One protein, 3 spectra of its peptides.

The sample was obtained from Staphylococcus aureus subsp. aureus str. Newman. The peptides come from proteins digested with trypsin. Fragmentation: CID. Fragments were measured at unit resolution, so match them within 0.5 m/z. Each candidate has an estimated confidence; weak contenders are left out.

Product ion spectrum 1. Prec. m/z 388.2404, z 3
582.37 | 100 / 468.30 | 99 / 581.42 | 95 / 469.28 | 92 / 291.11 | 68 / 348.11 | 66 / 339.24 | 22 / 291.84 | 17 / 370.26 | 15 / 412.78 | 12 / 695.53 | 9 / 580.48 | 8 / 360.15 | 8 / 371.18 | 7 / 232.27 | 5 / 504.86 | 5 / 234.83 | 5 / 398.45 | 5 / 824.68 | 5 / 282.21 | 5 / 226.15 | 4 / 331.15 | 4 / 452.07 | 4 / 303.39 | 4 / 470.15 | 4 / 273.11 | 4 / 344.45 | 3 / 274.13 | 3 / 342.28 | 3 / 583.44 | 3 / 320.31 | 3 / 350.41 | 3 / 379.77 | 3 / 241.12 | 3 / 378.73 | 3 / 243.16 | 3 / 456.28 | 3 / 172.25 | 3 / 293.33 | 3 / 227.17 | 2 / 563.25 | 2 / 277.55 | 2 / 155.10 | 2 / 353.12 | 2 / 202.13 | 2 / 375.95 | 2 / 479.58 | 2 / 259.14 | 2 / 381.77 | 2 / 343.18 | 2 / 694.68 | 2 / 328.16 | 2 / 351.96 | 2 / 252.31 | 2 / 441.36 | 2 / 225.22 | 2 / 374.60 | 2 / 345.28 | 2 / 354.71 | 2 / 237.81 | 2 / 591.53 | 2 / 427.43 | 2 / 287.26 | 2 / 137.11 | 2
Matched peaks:
ion	m/z
y1+	155.10
y2+	226.15
y3+	339.24
y4+	468.30
y5+	581.42
y5++	291.11
b5+	582.37
b5++	291.84
b6+	695.53
b7++	412.78
a3+	370.26
y6++ or b6++	348.11
b5+ isotope	583.44
Match: HLFALLELAK[+8.0142]
Confidence in the match: 0.99
Other contenders: none

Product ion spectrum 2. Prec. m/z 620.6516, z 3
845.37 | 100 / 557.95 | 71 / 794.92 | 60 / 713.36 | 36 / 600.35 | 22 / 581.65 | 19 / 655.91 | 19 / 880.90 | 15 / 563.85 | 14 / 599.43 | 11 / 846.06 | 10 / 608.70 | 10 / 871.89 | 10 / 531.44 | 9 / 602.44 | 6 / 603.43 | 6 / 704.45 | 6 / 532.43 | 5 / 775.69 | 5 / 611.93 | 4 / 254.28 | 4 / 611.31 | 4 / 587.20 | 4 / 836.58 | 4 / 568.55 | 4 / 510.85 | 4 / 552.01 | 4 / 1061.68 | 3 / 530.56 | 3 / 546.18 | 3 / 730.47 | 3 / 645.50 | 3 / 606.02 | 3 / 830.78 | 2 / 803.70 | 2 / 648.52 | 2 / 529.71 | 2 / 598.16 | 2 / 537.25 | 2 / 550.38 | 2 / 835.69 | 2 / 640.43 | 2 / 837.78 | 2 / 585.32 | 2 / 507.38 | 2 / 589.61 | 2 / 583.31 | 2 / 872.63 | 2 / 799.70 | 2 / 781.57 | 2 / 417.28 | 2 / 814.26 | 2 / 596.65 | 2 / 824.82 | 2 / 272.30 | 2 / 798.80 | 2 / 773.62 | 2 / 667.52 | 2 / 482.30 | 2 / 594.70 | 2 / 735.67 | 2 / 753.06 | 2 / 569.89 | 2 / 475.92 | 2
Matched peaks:
ion	m/z
y4+	546.18
y9+	1061.68
y9++	531.44
y10++	599.43
y11++	655.91
y12++	713.36
y13++	794.92
y14++	845.37
y15++	880.90
b5+	550.38
y5-NH3+	600.35
y15-H2O++	871.89
Match: VATYDLK[+8.0142]PEMSAYEVK[+8.0142]
Confidence in the match: 0.99
Other contenders: none

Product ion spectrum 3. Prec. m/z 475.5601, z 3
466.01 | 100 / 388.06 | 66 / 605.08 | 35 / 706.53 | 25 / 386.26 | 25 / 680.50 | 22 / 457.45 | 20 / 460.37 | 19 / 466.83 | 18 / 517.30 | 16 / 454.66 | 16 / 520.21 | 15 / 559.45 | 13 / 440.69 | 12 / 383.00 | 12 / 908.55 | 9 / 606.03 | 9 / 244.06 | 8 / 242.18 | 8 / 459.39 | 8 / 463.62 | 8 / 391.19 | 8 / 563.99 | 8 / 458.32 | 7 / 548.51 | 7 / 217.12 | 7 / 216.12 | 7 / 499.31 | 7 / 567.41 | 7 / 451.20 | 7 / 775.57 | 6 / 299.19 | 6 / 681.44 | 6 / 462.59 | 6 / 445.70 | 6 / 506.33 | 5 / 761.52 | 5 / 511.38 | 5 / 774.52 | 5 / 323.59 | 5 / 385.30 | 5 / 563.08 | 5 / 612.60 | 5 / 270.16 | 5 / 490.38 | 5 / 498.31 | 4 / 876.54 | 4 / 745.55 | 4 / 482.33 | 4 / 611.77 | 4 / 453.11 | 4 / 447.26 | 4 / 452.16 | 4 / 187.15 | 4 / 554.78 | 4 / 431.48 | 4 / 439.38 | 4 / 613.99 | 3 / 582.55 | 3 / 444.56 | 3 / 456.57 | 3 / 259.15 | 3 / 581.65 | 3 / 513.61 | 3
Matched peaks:
ion	m/z
y2+	242.18
y3+	299.19
y4+	386.26
y5+	517.30
b6+	761.52
b7+	908.55
b7++	454.66
b8++	520.21
b9++	563.99
y5-H2O+	499.31
Match: YPHVTYFMSGGR[+10.0083]
Confidence in the match: 0.99
Other contenders: none

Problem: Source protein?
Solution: 2,3-bisphosphoglycerate-independent phosphoglycerate mutase (gpmI, P64269).

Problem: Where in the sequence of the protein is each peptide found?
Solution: HLFALLELAK (128-137), YPHVTYFMSGGR (331-342), VATYDLKPEMSAYEVK (359-374).

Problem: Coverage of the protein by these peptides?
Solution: Of 505 residues, they cover 38 (8%).